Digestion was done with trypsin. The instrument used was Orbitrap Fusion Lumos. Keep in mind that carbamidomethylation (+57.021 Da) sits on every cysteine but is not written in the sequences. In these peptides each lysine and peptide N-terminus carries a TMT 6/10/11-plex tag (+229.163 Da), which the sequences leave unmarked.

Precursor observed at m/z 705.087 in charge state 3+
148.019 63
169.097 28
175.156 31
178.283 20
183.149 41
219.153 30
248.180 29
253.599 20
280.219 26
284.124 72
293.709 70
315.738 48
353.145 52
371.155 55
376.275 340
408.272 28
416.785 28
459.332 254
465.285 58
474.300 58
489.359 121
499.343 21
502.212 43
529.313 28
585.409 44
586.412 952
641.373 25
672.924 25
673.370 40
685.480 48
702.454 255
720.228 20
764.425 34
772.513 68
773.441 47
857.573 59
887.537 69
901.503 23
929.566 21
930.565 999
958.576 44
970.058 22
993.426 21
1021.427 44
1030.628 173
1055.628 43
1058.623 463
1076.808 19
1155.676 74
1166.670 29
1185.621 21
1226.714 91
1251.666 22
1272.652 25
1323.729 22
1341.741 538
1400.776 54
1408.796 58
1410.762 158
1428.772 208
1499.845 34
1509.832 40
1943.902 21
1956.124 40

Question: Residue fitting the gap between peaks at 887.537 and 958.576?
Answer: A gap of 71.039 fits alanine (A), residue mass 71.037.

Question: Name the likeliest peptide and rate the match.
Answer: KDLDQPADSVPLK [99%]

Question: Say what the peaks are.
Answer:
376.275,y1
489.359,y2
586.412,y3
293.709,y3++
685.480,y4
772.513,y5
887.537,y6
958.576,y7
1055.628,y8
702.454,b2
408.272,b3++
930.565,b4
1058.623,b5
1155.676,b6
1226.714,b7
1341.741,b8
1428.772,b9
764.425,b10++
1166.670,y9-NH3
1323.729,b8-H2O
1410.762,b9-H2O
1509.832,b10-H2O
1030.628,a5
1400.776,a9
169.097,internal PA
284.124,internal PAD
371.155,internal PADS

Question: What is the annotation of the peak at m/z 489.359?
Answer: The peak at m/z 489.359 comes from y2, that is, the last 2 residues (LK), charge 1+.